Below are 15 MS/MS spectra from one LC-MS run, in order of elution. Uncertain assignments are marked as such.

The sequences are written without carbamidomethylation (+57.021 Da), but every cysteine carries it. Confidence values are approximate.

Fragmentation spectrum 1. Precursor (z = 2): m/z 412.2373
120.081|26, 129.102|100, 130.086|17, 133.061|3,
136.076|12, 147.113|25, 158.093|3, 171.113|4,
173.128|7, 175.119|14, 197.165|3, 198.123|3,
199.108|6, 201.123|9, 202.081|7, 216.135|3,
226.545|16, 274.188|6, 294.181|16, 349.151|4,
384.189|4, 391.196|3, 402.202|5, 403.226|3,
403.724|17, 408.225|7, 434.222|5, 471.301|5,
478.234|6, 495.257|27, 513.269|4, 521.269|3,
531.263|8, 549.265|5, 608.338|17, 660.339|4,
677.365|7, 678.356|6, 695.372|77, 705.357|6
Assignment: KSISNFK (very strong)
Calculated mass: 822.4600 Da
Neutral mass: 822.460 Da
Residues the ladder does not order: none
Assigned peaks: {"147.113": "y1", "294.181": "y2", "408.225": "y3", "495.257": "y4", "608.338": "y5", "695.372": "y6", "216.135": "b2", "677.365": "b6", "129.102": "y1-H2O", "130.086": "y1-NH3", "391.196": "y3-NH3", "478.234": "y4-NH3", "198.123": "b2-H2O", "199.108": "b2-NH3", "513.269": "b5-NH3", "660.339": "b6-NH3", "403.724": "precursor-NH3^2", "173.128": "int SI-CO", "201.123": "int SI", "202.081": "int SN", "349.151": "int SNF", "120.081": "immonium F"}

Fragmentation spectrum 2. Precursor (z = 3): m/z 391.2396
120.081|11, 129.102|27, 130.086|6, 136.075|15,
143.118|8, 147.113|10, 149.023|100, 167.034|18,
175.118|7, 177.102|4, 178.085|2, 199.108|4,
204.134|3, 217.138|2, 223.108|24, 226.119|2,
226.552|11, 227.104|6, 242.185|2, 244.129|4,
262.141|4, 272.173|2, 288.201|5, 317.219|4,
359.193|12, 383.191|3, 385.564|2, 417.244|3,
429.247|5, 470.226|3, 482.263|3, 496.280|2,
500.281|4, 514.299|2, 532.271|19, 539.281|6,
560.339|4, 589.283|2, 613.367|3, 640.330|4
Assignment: KLQELDKLGK (strong)
Calculated mass: 1170.6972 Da
Neutral mass: 1170.697 Da
Residues the ladder does not order: K1-L2, Q3-L5, D6-K7
Assigned peaks: {"147.113": "y1", "204.134": "y2", "317.219": "y3", "560.339": "y5", "242.185": "b2", "129.102": "y1-H2O", "130.086": "y1-NH3", "482.263": "b4-NH3", "385.564": "precursor-NH3^3"}

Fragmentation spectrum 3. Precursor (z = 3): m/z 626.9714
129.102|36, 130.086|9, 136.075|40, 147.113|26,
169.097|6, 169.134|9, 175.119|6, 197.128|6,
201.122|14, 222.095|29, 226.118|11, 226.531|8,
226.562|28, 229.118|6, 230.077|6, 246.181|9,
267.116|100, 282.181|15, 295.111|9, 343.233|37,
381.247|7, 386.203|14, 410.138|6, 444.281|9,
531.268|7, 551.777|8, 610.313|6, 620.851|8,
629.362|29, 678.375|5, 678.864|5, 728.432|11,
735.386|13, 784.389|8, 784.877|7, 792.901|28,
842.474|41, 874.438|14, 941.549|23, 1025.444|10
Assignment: MYDNDGNKVNVGQTPVK (very strong)
Calculated mass: 1877.8942 Da
Neutral mass: 1877.892 Da
Residues the ladder does not order: G6-K8, G12-Q13
Assigned peaks: {"147.113": "y1", "246.181": "y2", "343.233": "y3", "444.281": "y4", "629.362": "y6", "728.432": "y7", "842.474": "y8", "941.549": "y9", "620.851": "y12^2", "678.375": "y13^2", "735.386": "y14^2", "792.901": "y15^2", "874.438": "y16^2", "295.111": "b2", "410.138": "b3", "129.102": "y1-H2O", "130.086": "y1-NH3", "784.389": "y15-NH3^2", "267.116": "a2", "169.134": "int PV-CO", "197.128": "int PV", "230.077": "int DN", "386.203": "int VGQT", "136.075": "immonium Y"}

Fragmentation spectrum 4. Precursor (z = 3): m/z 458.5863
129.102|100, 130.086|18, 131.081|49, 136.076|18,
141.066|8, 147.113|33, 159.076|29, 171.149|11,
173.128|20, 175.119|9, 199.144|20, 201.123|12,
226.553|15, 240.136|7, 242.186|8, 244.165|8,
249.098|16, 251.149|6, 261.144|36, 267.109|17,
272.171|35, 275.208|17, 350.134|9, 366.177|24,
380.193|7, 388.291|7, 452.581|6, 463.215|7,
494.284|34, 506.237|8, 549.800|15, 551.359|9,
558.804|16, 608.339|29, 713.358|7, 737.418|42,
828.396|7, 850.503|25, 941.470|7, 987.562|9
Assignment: GTVEHIGEYLKK (very strong)
Calculated mass: 1372.7351 Da
Neutral mass: 1372.737 Da
Residues the ladder does not order: G1-T2, G7-E8
Assigned peaks: {"147.113": "y1", "275.208": "y2", "388.291": "y3", "551.359": "y4", "737.418": "y6", "850.503": "y7", "987.562": "y8", "494.284": "y8^2", "558.804": "y9^2", "608.339": "y10^2", "159.076": "b2", "129.102": "y1-H2O", "130.086": "y1-NH3", "549.800": "y9-H2O^2", "141.066": "b2-H2O", "240.136": "b3-H2O", "506.237": "b5-H2O", "131.081": "a2", "452.581": "precursor-H2O^3", "173.128": "int TV-CO", "201.123": "int TV", "242.186": "int LK", "249.098": "int EH-H2O", "251.149": "int HI", "267.109": "int EH", "350.134": "int GEY", "366.177": "int VEH", "380.193": "int EHI", "463.215": "int IGEY", "136.076": "immonium Y"}

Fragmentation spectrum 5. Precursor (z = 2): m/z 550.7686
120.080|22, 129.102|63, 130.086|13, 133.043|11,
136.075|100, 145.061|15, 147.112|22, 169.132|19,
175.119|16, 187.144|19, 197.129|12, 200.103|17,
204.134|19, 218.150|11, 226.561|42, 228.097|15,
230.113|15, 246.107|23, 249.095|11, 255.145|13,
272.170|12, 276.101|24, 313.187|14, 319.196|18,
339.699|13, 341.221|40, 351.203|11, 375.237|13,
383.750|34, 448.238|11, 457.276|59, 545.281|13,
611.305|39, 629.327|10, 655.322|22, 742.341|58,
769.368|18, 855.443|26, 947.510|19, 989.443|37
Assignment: SGTLMYETAK (very strong)
Calculated mass: 1099.5220 Da
Neutral mass: 1099.523 Da
Residues the ladder does not order: S1-G2
Assigned peaks: {"147.112": "y1", "218.150": "y2", "319.196": "y3", "448.238": "y4", "611.305": "y5", "742.341": "y6", "145.061": "b2", "246.107": "b3", "129.102": "y1-H2O", "130.086": "y1-NH3", "228.097": "b3-H2O", "136.075": "immonium Y"}

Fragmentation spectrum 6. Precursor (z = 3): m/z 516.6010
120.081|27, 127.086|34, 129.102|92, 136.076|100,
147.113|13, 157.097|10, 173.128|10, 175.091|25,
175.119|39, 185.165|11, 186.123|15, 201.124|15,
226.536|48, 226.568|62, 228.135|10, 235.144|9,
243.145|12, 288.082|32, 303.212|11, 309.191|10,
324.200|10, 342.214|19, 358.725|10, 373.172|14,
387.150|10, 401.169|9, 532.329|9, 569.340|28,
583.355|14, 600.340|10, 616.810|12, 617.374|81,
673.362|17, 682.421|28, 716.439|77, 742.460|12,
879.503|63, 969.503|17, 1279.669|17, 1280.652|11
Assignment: AMIADFEKNNPGIK (weak)
Neutral mass: 1546.781 Da
Assigned peaks: {"147.113": "y1", "616.810": "y11^2", "673.362": "y12^2", "129.102": "y1-H2O", "175.091": "a2", "120.081": "immonium F"}

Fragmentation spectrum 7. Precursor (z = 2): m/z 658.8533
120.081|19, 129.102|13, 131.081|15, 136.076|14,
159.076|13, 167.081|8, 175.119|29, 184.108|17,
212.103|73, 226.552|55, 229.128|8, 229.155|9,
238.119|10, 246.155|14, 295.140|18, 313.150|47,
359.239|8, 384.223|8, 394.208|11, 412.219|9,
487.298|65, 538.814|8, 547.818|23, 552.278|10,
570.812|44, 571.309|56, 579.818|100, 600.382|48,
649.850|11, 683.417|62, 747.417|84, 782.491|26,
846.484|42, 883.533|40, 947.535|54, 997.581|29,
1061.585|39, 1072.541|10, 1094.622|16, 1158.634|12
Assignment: GTPNTVM(+15.99)LGAIAR (very strong)
Calculated mass: 1315.6918 Da
Neutral mass: 1315.692 Da
Residues the ladder does not order: G1-T2, G9-A10
Assigned peaks: {"175.119": "y1", "246.155": "y2", "359.239": "y3", "487.298": "y5", "600.382": "y6", "747.417": "y7", "846.484": "y8", "947.535": "y9", "1061.585": "y10", "1158.634": "y11", "579.818": "y11^2", "159.076": "b2", "229.128": "y2-NH3", "683.417": "y7-CH4SO", "782.491": "y8-CH4SO", "883.533": "y9-CH4SO", "997.581": "y10-CH4SO", "547.818": "y11-CH4SO^2", "570.812": "y11-H2O^2", "571.309": "y11-NH3^2", "238.119": "b3-H2O", "552.278": "b6-H2O", "131.081": "a2", "649.850": "precursor-H2O^2", "184.108": "int PN-CO", "212.103": "int PN", "295.140": "int TPN-H2O", "313.150": "int TPN", "412.219": "int PNTV"}

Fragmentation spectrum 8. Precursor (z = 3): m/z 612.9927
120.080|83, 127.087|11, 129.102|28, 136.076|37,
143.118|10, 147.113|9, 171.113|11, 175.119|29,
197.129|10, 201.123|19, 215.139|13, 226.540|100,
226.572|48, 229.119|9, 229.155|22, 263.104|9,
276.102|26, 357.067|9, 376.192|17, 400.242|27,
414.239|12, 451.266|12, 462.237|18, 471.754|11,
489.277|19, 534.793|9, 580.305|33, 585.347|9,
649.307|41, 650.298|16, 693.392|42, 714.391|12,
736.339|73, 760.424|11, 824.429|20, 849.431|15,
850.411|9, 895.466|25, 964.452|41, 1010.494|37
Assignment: ARTKQEIDAMIEYIR (very strong)
Calculated mass: 1835.9564 Da
Neutral mass: 1835.956 Da
Residues the ladder does not order: A1-Q5, Y13-I14
Assigned peaks: {"175.119": "y1", "451.266": "y3", "580.305": "y4", "693.392": "y5", "824.429": "y6", "895.466": "y7", "1010.494": "y8", "585.347": "b5", "714.391": "b6", "414.239": "b7^2", "471.754": "b8^2", "136.076": "immonium Y"}

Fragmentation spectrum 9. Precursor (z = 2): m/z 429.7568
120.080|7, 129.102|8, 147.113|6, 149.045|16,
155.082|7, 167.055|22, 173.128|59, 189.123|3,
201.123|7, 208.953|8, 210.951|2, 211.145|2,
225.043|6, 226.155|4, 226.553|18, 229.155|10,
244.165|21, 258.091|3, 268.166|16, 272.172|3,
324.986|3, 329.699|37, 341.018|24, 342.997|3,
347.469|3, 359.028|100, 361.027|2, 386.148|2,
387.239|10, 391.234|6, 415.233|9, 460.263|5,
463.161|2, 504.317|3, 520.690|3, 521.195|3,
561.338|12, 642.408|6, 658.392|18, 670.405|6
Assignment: SLPGLFPK (very strong)
Calculated mass: 857.5011 Da
Neutral mass: 857.499 Da
Residues the ladder does not order: S1-L2
Assigned peaks: {"147.113": "y1", "244.165": "y2", "391.234": "y3", "504.317": "y4", "561.338": "y5", "658.392": "y6", "329.699": "y6^2", "201.123": "b2", "129.102": "y1-H2O", "226.155": "y2-H2O", "173.128": "a2", "268.166": "int LPG", "415.233": "int PGLF", "120.080": "immonium F"}

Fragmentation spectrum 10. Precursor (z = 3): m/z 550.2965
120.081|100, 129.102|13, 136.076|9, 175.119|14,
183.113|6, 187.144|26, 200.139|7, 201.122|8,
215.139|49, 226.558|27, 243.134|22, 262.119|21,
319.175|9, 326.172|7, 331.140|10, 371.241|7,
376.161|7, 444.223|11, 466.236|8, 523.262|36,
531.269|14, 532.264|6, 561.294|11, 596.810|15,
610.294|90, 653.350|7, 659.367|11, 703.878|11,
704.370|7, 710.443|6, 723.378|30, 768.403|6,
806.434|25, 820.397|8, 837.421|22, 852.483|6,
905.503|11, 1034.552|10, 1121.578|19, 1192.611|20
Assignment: IETLASEVFKCPVR (very strong)
Calculated mass: 1647.8654 Da
Neutral mass: 1647.868 Da
Residues the ladder does not order: P12-V13
Assigned peaks: {"175.119": "y1", "371.241": "y3", "531.269": "y4", "659.367": "y5", "806.434": "y6", "905.503": "y7", "1034.552": "y8", "1121.578": "y9", "561.294": "y9^2", "1192.611": "y10", "596.810": "y10^2", "653.350": "y11^2", "703.878": "y12^2", "768.403": "y13^2", "243.134": "b2", "326.172": "b3-H2O", "215.139": "a2", "120.081": "immonium F"}

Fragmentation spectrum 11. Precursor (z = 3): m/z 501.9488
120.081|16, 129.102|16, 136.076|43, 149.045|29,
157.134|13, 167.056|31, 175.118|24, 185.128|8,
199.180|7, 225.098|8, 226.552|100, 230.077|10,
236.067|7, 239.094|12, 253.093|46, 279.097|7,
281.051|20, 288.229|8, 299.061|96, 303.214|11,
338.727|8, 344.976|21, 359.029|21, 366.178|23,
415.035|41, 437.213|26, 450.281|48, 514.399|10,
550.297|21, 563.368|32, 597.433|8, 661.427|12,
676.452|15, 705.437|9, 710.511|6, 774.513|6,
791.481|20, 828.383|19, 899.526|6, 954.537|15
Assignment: DHIAIYDLIFKR (very strong)
Calculated mass: 1502.8245 Da
Neutral mass: 1502.825 Da
Residues the ladder does not order: D1-H2
Assigned peaks: {"175.118": "y1", "303.214": "y2", "450.281": "y3", "563.368": "y4", "676.452": "y5", "338.727": "y5^2", "791.481": "y6", "954.537": "y7", "253.093": "b2", "366.178": "b3", "437.213": "b4", "550.297": "b5", "828.383": "b7", "225.098": "a2", "157.134": "int IA-CO", "185.128": "int IA", "279.097": "int YD", "120.081": "immonium F", "136.076": "immonium Y"}

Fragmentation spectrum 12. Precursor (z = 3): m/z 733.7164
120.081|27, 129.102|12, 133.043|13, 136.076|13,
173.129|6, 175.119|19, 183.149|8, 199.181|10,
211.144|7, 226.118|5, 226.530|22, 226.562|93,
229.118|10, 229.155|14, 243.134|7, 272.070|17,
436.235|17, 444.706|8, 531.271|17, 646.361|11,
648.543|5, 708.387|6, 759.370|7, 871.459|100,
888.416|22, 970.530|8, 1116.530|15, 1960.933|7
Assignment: QM(+15.99)IAGELEVELVPQGTLAER (strong)
Calculated mass: 2198.1253 Da
Neutral mass: 2198.127 Da
Residues the ladder does not order: Q1-L7, V9-E10, P13-Q14, G15-E19
Assigned peaks: {"175.119": "y1", "646.361": "y6", "871.459": "y8", "436.235": "y8^2", "970.530": "y9", "759.370": "b7", "888.416": "b8", "1116.530": "b10"}

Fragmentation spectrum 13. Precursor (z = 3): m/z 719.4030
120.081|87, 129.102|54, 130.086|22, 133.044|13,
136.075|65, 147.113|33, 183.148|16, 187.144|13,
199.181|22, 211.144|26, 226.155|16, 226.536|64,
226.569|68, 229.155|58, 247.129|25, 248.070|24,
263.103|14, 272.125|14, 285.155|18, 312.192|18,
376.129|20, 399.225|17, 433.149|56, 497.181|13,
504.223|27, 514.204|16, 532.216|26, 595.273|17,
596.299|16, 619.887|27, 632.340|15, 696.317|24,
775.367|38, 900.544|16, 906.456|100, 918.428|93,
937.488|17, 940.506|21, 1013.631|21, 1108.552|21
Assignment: DGVFLDRDPKLEIGELVLK (strong)
Calculated mass: 2155.1889 Da
Neutral mass: 2155.187 Da
Residues the ladder does not order: D1-V3, F4-D8, P9-K10, E12-L18
Assigned peaks: {"147.113": "y1", "900.544": "y8", "1013.631": "y9", "619.887": "y11^2", "272.125": "b3", "918.428": "b8", "129.102": "y1-H2O", "130.086": "y1-NH3", "940.506": "b17-NH3^2", "399.225": "int GELV", "120.081": "immonium F"}

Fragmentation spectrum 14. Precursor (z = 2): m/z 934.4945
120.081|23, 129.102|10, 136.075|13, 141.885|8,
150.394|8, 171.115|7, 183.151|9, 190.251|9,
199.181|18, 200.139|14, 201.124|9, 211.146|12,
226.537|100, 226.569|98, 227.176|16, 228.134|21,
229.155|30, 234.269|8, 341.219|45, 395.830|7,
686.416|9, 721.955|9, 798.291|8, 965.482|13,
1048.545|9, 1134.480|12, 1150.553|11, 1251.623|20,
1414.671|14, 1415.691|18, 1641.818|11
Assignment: LINIYTNAEVDNLFTK (strong)
Calculated mass: 1866.9727 Da
Neutral mass: 1866.974 Da
Residues the ladder does not order: T6-A8, E9-K16
Assigned peaks: {"965.482": "y8", "1251.623": "y11", "1414.671": "y12", "1641.818": "y14", "227.176": "b2", "341.219": "b3", "129.102": "y1-H2O", "199.181": "a2", "120.081": "immonium F", "136.075": "immonium Y"}

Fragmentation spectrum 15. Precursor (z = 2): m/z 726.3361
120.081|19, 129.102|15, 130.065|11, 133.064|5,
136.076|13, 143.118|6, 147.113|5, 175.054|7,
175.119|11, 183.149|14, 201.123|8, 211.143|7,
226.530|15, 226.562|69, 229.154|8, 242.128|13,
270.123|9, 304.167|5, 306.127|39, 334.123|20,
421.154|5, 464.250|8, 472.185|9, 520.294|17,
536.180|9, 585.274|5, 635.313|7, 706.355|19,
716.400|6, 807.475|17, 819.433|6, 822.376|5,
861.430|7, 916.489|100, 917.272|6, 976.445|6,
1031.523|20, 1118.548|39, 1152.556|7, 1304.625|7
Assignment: M(+15.99)WSDPIADMLTR (very strong)
Calculated mass: 1450.6585 Da
Neutral mass: 1450.658 Da
Residues the ladder does not order: M9-T11
Assigned peaks: {"175.119": "y1", "520.294": "y4", "635.313": "y5", "706.355": "y6", "819.433": "y7", "916.489": "y8", "1031.523": "y9", "1118.548": "y10", "1304.625": "y11", "334.123": "b2", "421.154": "b3", "536.180": "b4", "270.123": "b2-CH4SO", "472.185": "b4-CH4SO", "306.127": "a2", "183.149": "int PI-CO", "211.143": "int PI"}

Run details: Material from Fervidobacterium changbaicum was analysed. Comparative shotgun proteomics of the thermophilic bacterium Fervidobacterium changbaicum CBS-1 grown anaerobically on chicken feather or glucose as sole carbon source. Cellular proteome and exoproteome were analysed to find enzymes involved in feather keratin degradation. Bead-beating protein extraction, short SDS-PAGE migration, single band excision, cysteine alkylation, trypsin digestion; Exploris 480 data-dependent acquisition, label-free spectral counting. The sample: strain: CBS-1; genome: CP026721. Cleaved with trypsin. Analysis was carried out on Orbitrap Exploris 480.